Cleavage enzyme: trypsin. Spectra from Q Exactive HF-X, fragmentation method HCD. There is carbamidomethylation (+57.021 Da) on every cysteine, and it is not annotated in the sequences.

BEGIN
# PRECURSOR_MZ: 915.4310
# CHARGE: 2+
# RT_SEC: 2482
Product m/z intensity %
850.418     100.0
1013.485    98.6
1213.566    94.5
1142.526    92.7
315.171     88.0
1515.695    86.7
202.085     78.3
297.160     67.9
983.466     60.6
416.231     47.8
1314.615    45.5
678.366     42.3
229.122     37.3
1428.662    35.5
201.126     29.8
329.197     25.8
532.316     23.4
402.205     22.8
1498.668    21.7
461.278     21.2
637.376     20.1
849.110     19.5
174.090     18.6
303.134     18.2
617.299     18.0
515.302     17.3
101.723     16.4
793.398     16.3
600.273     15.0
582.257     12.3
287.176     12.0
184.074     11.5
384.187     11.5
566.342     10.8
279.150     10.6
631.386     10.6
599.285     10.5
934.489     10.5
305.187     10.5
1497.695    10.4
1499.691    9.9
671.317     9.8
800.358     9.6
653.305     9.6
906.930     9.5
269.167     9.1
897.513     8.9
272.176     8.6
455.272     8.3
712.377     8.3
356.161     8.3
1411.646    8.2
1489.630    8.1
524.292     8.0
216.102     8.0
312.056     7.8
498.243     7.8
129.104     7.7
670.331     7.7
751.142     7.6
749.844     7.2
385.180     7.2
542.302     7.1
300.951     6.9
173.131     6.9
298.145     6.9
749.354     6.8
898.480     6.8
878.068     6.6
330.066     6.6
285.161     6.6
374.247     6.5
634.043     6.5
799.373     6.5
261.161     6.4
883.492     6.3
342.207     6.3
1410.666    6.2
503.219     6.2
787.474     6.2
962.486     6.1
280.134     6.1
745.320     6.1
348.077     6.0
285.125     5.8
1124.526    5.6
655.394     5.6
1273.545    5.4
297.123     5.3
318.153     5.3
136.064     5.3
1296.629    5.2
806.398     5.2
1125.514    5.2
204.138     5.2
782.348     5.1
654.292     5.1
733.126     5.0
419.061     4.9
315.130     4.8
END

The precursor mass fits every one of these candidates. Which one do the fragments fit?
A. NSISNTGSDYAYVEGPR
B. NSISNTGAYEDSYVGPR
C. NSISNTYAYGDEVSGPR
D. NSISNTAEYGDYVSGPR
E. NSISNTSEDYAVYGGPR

D; NSISNTAEYGDYVSGPR. Matches among the b and y ions: 11 for A, 12 for B, 12 for C, 17 for D and 10 for E.

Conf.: 0.99
Interpreted peaks: 272.18 is y2 | 329.20 is y3 | 416.23 is y4 | 515.30 is y5 | 678.37 is y6 | 793.40 is y7 | 850.42 is y8 | 1013.49 is y9 | 1142.53 is y10 | 1213.57 is y11 | 1314.62 is y12 | 1428.66 is y13 | 1515.70 is y14 | 202.09 is b2 | 315.17 is b3 | 402.21 is b4 | 617.30 is b6 | 1124.53 is y10-H2O | 1411.65 is y13-NH3 | 1497.70 is y14-H2O | 1498.67 is y14-NH3 | 749.84 is y14-NH3 2+ | 184.07 is b2-H2O | 297.16 is b3-H2O | 298.15 is b3-NH3 | 385.18 is b4-NH3 | 498.24 is b5-H2O | 599.29 is b6-H2O | 600.27 is b6-NH3 | 670.33 is b7-H2O | 799.37 is b8-H2O | 800.36 is b8-NH3 | 174.09 is a2 | 287.18 is a3 | 173.13 is internal-SI-CO | 201.13 is internal-SI | 216.10 is internal-NT | 285.13 is internal-SNT-H2O | 303.13 is internal-SNT